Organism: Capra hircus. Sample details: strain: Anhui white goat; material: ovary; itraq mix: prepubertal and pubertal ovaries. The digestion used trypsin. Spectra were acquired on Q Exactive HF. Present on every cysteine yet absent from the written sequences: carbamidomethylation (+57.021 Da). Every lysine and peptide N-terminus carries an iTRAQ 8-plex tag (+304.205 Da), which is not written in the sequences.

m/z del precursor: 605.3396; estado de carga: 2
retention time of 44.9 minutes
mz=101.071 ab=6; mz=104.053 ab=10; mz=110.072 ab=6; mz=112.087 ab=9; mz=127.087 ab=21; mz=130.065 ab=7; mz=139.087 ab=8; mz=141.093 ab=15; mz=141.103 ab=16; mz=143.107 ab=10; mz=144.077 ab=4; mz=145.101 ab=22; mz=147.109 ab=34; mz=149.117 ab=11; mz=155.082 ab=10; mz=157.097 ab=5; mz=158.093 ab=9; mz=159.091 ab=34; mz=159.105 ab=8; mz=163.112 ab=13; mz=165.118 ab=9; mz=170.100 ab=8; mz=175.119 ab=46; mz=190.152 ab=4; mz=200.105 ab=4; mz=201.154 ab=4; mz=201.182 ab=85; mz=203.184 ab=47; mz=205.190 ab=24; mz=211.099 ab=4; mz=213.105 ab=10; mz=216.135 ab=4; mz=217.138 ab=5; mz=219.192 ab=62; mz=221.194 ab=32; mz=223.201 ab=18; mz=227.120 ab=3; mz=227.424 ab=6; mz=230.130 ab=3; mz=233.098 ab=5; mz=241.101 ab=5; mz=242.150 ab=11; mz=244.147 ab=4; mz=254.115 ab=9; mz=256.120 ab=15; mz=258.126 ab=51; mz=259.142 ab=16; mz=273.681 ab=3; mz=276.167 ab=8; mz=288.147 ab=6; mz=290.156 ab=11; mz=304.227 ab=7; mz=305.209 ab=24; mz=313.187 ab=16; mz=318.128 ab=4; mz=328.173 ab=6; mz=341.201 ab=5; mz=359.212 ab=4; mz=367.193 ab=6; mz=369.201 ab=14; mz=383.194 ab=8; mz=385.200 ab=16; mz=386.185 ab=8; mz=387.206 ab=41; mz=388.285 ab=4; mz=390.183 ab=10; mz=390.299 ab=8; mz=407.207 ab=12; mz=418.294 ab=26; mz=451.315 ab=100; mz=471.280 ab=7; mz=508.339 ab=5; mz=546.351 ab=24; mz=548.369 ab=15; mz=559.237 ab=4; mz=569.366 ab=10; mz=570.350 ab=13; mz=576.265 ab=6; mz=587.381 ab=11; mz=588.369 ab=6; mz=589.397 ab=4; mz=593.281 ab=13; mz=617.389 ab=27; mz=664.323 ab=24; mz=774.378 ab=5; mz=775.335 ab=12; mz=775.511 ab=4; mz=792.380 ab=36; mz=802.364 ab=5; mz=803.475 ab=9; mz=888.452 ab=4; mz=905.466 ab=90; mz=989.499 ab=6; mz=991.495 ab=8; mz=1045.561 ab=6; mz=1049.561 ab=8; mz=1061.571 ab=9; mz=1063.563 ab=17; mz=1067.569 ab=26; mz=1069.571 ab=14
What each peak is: 101.07 (Imm-Q); 104.05 (Imm-M); 112.09 (Imm-R-17); 158.09 (y1-17); 159.09 (Imm-W); 175.12 (y1); 259.14 (y2-17); 276.17 (y2); 288.15 (y4-18(2+)); 305.21 (tag ion); 390.18 (y3-17); 390.30 (a1); 407.21 (y3); 418.29 (b1); 546.35 (b2); 576.27 (y4-17); 589.40 (a3); 593.28 (y4); 617.39 (b3); 664.32 (y5); 774.38 (y6-18); 792.38 (y6); 803.48 (b4)
Proposed sequence: LQAWMTR
ID confidence: firm, 99%
PTMs: only the fixed ones
Formula: C47[13C]7H88N15[15N]O13S
Monoisotopic mass: 1208.6643 Da
Precursor error: +0.3 ppm
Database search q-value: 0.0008
Observed mass: 1208.665 Da
Order taken from the database: none